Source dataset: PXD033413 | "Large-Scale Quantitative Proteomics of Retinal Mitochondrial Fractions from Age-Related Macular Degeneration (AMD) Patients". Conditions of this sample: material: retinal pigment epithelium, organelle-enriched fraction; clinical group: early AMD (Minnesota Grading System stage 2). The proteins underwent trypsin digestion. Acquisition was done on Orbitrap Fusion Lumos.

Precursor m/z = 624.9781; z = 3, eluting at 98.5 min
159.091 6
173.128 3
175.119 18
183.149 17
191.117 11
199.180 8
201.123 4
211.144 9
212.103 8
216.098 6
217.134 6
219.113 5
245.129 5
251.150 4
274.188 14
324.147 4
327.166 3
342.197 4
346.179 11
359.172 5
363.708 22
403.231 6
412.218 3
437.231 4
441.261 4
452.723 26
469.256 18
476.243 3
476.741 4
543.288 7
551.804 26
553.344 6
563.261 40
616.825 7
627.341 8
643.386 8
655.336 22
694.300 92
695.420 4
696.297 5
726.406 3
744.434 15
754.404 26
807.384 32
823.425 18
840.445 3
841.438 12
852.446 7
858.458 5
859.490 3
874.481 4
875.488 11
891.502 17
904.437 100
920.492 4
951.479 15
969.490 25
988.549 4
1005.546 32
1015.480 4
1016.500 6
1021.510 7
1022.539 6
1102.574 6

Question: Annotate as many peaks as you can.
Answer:
ion	m/z
y1 +R	175.119
y2 +V	274.188
y3 +E	403.231
y4 +C[Carbamidomethyl]	563.261
y5 +M	694.300
y6 +L	807.384
y7 +P	904.437
y7²⁺	452.723
b2 +AF	219.113
b4 +IH	469.256
b5 +W	655.336
b6 +V	754.404
b7 +S	841.438
b8 +Q	969.490
b7-H2O	823.425
b7-H2O²⁺	412.218
b8-H2O	951.479
b8-H2O²⁺	476.243
b8-NH3²⁺	476.741
a2	191.117
a4	441.261
a5	627.341
a6	726.406
int(PL-CO)	183.149
int(PL)	211.144
int(SQ)	216.098
int(IH)	251.150
int(HW)	324.147
int(IHW)	437.231
imm. W	159.091

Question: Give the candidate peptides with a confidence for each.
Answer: AFIHWVSQPLMC[Carbamidomethyl]EVR
P(correct): 99%
Runners-up: none
Likely also present: FPNFTNQLLR/2 at m/z 625.34, with b2 245.129, b3 359.172, y5 643.386, y6 744.434, y7 891.502, y8 1005.546